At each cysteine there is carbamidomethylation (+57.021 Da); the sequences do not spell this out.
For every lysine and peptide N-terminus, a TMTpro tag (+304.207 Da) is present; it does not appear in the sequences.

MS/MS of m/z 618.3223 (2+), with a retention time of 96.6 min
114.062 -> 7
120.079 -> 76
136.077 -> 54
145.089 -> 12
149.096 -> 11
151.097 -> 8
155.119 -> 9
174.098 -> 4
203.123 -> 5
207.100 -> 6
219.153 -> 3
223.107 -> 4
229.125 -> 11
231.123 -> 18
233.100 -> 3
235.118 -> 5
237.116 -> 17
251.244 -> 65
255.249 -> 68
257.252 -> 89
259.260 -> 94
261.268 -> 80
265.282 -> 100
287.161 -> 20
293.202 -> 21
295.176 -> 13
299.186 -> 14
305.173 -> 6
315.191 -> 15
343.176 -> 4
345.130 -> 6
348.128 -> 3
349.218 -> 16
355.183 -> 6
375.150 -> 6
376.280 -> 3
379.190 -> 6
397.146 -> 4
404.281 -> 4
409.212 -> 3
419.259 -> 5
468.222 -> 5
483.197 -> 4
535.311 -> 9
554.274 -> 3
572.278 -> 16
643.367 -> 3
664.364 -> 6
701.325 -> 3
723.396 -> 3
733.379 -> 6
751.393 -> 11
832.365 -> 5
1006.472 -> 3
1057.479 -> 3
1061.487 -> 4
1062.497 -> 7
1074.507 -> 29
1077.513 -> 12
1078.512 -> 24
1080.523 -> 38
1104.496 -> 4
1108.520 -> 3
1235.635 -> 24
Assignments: y4 572.278 | y5 701.325 | y6 832.365 | b1 404.281 | b3 664.364 | b4 751.393 | y3-NH3 468.222 | y4-H2O 554.274 | b4-H2O 733.379 | a4 723.396 | prec 1235.635 | F immonium 120.079 | Y immonium 136.077
Suggested sequence: VMESYFR [98%]
Mass error: -3.3 ppm
Explained intensity: 19%
Stretches of unproven order: Y5-R7

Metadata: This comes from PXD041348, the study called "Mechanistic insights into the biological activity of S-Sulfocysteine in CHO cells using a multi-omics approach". The sample was prepared from Cricetulus griseus. Sample details: run type: fraction series; strain: CHO-K1 GS; material: cells; extract: tryptic peptides, high pH reversed-phase fraction; fraction: fraction 3. The peptides come from proteins digested with trypsin. Acquired on timsTOF Pro.